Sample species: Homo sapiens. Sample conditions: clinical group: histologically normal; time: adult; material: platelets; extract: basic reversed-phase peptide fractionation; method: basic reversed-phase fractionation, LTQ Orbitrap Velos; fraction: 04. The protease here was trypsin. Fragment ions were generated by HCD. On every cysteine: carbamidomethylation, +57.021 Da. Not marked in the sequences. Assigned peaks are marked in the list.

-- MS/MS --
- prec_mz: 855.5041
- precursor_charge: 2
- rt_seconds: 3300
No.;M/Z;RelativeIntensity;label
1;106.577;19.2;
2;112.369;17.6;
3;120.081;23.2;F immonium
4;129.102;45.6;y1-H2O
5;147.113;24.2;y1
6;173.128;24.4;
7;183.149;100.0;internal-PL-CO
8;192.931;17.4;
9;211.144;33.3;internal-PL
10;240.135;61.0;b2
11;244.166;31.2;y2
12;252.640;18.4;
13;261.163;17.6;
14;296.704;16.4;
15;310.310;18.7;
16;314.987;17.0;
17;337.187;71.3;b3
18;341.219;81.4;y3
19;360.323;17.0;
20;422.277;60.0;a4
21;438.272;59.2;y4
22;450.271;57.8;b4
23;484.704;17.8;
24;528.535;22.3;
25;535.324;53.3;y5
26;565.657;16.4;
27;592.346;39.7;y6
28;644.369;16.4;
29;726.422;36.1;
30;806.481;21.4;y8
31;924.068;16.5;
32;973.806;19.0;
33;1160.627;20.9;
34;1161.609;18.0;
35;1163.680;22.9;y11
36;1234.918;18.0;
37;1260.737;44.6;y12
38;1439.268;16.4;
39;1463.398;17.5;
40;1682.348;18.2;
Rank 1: [Gln->pyro-Glu]-QKPLPPLFTLGPPPPK
Confidence: 99%
Chemical formula: C85H132N18O19
Precursor mass error: +1.2 ppm
Source protein: FYN-binding protein 1 (FYB1, O15117)
Stretches of unproven order: Q1-K2, P6-F8, T9-L10